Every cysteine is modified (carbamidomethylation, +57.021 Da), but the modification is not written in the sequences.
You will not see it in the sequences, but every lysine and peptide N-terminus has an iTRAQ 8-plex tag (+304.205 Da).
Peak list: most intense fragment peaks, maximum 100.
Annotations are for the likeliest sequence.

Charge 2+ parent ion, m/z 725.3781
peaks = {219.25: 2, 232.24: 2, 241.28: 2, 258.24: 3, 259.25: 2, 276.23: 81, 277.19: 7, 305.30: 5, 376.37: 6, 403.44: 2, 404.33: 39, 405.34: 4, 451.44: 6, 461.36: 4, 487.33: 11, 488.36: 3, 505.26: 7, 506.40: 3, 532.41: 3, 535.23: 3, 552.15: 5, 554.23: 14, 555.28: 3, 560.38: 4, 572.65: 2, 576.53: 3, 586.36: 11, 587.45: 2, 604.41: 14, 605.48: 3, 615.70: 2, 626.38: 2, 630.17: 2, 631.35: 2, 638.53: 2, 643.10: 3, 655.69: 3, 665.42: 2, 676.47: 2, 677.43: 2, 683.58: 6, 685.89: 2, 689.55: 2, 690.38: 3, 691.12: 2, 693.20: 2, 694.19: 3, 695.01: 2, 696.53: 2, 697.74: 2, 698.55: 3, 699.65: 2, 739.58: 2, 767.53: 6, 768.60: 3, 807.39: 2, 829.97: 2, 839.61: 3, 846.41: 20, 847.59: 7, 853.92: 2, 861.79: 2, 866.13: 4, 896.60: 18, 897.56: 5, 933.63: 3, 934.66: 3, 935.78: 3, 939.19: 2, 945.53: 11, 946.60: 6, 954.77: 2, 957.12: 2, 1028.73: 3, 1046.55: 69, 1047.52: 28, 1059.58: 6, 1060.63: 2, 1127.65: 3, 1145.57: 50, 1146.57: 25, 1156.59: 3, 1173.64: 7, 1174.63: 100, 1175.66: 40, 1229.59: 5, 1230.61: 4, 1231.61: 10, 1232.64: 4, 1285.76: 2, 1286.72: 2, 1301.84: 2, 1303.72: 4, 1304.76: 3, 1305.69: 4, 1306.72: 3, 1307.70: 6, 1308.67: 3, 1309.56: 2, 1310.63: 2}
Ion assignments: [(276.23, "y2 +TR"), (554.23, "y4 +YD"), (846.41, "y6 +YE"), (945.53, "y7 +V"), (1046.55, "y8 +T"), (404.33, "b1 +V"), (604.41, "b3 +TV"), (767.53, "b4 +Y"), (896.60, "b5 +E"), (1059.58, "b6 +Y"), (1174.63, "b7 +D"), (258.24, "y2-H2O"), (665.42, "y5-H2O"), (487.33, "b2-H2O"), (586.36, "b3-H2O"), (1156.59, "b7-H2O"), (376.37, "a1"), (576.53, "a3"), (405.34, "b1 M+1"), (555.28, "y4 M+1"), (605.48, "b3 M+1"), (768.60, "b4 M+1"), (847.59, "y6 M+1"), (897.56, "b5 M+1"), (946.60, "y7 M+1"), (1047.52, "y8 M+1"), (1060.63, "b6 M+1"), (1175.66, "b7 M+1")]
Suggested sequence: VTVYEYDTR, 99%
Molecular formula: C58[13C]7H100N15[15N]O21
Theoretical neutral mass: 1448.7454 Da
Measured neutral mass: 1448.742 Da

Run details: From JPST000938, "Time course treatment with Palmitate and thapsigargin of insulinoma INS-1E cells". The biological material was derived from Rattus rattus. Recorded for this sample: material: INS-1E insulinoma cells; strain: INS-1E. The sample was digested using trypsin. Instrument and fragmentation method: LTQ Orbitrap Velos, CID. Fragment masses are of low resolution, good to about 0.5 m/z.